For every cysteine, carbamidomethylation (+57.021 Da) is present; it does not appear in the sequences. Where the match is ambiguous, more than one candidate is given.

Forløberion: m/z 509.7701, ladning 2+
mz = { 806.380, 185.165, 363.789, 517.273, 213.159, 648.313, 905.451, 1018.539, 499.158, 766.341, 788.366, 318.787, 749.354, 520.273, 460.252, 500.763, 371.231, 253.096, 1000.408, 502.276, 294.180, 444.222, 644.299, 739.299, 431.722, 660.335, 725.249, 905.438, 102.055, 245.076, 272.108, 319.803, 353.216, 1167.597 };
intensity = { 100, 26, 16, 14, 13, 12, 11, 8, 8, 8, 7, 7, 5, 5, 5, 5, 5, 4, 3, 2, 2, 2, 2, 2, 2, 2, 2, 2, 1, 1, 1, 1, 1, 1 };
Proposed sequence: IVGTMGPTSR (confident, 99%)
Molecular formula: C42H75N13O14S | Cleavages seen: 6 of 9 | Protein: Pyruvate kinase (CEY00_Acc08442, A0A2R6R7T6) | Position in protein: 32-41 | Order not shown by the fragments: P7-R10
Explained peaks: 185.165 a2, 213.159 b2, 353.216 b4-18, 371.231 b4, 444.222 y9-18^2, 460.252 y4, 500.763 parent-18^2, 502.276 b5, 517.273 y5, 648.313 y6, 749.354 y7, 788.366 y8-18, 806.380 y8, 905.451 y9, 1018.539 parent

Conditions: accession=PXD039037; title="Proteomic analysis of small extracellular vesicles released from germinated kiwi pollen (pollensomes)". Taxon: Actinidia chinensis. EVs pelleted by ultracentrifugation (100000 g) from germination medium, lysed in RIPA, S-trap trypsin digestion, RP-HPLC (C18 microflow) on TripleTOF 6600+, data-dependent acquisition (Top 30). Sample conditions: material: extracellular vesicles from pollen; treatment: germinated pollen; medium: germination medium (10% sucrose, boric acid, calcium nitrate). Enzyme used for proteolysis: trypsin. These spectra were measured on TripleTOF 6600.